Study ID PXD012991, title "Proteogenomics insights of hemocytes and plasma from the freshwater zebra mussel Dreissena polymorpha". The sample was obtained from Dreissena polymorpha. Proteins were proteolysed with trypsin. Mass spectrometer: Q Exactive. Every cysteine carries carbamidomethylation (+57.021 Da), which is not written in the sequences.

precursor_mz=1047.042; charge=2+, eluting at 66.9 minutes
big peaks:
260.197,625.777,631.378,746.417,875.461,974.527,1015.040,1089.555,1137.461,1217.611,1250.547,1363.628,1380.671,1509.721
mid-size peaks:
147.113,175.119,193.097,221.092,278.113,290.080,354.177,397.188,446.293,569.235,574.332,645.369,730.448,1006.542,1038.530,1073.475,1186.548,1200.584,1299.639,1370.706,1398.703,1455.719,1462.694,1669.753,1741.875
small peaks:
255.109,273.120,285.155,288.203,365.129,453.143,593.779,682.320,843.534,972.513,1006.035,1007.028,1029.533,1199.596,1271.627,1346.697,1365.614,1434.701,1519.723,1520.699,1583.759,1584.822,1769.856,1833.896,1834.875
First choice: RGEM[+15.9949]QENFEIIVGQSVLK
Match confidence: fairly high
Also possible: n/a
Theoretical neutral mass: 2092.0623 Da; Explained intensity: 43%; Backbone bonds with an ion: 8 of 17; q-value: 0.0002; From protein: Elongation factor EFG domain-containing protein (DPMN_107684, A0A9D4QL98); Residues: 35-52; Neutral mass: 2092.069 Da; Stretches of unproven order: R1-E9, S15-V16
Annotated peaks: {"precursor-CH4SO++": 1015.040, "b10": 1250.547, "b9": 1137.461, "y2": 260.197, "b11": 1363.628, "y6": 631.378, "b10++": 625.777, "y4": 446.293, "b12": 1462.694, "b12-CH4SO": 1398.703, "b9++": 569.235, "b11-CH4SO": 1299.639, "y1": 147.113, "b10-CH4SO": 1186.548, "y7": 730.448, "precursor-NH3++": 1038.530, "b13-CH4SO": 1455.719, "b11++": 682.320, "y8": 843.534, "internal VGQ": 285.155, "a12": 1434.701, "b13": 1519.723, "b16": 1833.896, "internal GQS": 273.120, "internal GQS-H2O": 255.109}
Likely interfering peptide: GYGFCEYQDVETAQSALR [z=2] - y1 175.119, b2 221.092, b3 278.113, y2 288.203, y5 574.332, y6 645.369, y7 746.417, y8 875.461, y9 974.527, y10 1089.555, y11 1217.611, y12 1380.671, y13 1509.721, y14 1669.753